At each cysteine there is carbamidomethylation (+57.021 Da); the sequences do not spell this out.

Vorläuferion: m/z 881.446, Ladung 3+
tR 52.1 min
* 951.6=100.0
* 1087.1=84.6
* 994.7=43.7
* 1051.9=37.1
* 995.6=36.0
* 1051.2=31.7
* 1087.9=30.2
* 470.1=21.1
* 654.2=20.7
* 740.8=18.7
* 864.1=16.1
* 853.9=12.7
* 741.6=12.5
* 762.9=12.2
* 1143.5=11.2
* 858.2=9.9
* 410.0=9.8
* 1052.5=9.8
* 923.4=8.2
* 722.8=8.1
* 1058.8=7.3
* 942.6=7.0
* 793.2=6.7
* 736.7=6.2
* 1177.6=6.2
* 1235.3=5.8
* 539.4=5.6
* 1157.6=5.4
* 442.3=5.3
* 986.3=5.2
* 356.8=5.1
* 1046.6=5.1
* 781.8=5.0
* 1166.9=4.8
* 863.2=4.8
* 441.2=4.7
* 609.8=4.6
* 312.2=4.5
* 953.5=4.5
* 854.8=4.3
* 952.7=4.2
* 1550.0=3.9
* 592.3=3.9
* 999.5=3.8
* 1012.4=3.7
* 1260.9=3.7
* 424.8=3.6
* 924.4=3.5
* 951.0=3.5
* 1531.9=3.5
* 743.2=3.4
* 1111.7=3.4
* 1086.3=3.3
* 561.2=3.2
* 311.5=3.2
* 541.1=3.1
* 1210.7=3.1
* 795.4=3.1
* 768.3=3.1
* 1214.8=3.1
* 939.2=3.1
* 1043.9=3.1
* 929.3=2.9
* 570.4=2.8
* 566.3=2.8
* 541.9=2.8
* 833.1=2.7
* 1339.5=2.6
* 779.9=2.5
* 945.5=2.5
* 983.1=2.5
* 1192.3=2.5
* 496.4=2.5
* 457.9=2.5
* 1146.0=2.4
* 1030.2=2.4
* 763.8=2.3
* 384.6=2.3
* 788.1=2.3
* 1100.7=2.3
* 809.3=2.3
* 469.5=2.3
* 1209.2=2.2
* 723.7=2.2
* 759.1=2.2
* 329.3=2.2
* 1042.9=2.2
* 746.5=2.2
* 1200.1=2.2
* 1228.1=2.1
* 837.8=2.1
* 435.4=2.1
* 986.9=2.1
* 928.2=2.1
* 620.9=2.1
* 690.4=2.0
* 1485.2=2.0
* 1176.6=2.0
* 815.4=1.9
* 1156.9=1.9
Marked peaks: 793.2 = y14++; 923.4 = y16++; 951.6 = y17++; 994.7 = y18++; 1051.9 = y19++; 1087.1 = y20++; 1143.5 = y21++; 762.9 = y21+++; 1200.1 = y22++; 858.2 = y24+++; 470.1 = b5; 654.2 = b7; 741.6 = b8
Match: AGDLIAISGMEDIFVGETVTPVDHR
Confidence in the match: 99%
Alternative assignments: -
Modified residues: none
Elemental formula: C115H184N30O39S
Theoretical neutral mass: 2641.3058 Da

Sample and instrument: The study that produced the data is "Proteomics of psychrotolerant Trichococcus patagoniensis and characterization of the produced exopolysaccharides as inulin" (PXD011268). Biological source: Trichococcus patagoniensis. Recorded for this sample: strain: DSM 18806T; material: cells; treatment: growth at 30 °C; extract: French press lysate, in-gel tryptic digest; fraction: gel slice a. Protease for the digest: trypsin. Which instrument and fragmentation? LTQ Orbitrap and CID. Fragment m/z values are accurate only to about 0.5.